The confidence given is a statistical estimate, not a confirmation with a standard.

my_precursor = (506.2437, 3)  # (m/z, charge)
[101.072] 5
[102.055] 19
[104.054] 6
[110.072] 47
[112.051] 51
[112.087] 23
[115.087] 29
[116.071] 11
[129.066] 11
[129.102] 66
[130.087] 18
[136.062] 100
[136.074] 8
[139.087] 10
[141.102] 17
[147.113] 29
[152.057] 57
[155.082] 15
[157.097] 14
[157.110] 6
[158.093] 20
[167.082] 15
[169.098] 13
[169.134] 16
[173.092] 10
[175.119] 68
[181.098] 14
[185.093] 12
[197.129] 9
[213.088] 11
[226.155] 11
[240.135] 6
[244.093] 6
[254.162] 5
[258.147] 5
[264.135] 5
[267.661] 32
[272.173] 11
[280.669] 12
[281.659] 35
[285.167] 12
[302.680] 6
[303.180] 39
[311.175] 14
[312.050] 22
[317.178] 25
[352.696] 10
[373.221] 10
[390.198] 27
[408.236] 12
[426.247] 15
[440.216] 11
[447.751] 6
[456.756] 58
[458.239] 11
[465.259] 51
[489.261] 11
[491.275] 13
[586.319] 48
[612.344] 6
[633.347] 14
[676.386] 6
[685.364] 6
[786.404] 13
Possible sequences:
#1 GRAPT[Phospho]PAAEPVNEK | near certain, 99%
Modified residues: phosphorylation on T5
Formula: C61H102N19O24P
Calculated mass: 1515.7083 Da
Precursor error: +0.7 ppm
Cleavages seen: 5 of 13
Protein match: CENP-C homolog (cen-c, Q7RV28)
Position in protein: 406-419
Organism: Neurospora crassa
Marked peaks: imm E 102.055; imm R-17 112.087; y1-18 129.102; y1-17 130.087; y1 147.113; internal-PAA 240.135; y2-18 258.147; b6-98^2+ 281.659; b3 285.167; b7-98^2+ 317.178; b8-98^2+ 352.696; y3 390.198; internal-EPVN 440.216; b5-98 465.259; y5 586.319; b7-98 633.347; y7 786.404

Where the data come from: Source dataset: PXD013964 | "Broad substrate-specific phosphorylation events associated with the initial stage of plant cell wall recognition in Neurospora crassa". Organism(s): Neurospora crassa. The sample: strain: FGSC 2489; genotype: wild type; medium: Vogel's salts, pre-grown on 2% sucrose; treatment: D-glucose; dose: 2 mM; time: 2 minute; extract: IMAC phosphopeptide enrichment. Proteolysis was carried out with trypsin. The experiment used Q Exactive as its mass spectrometer.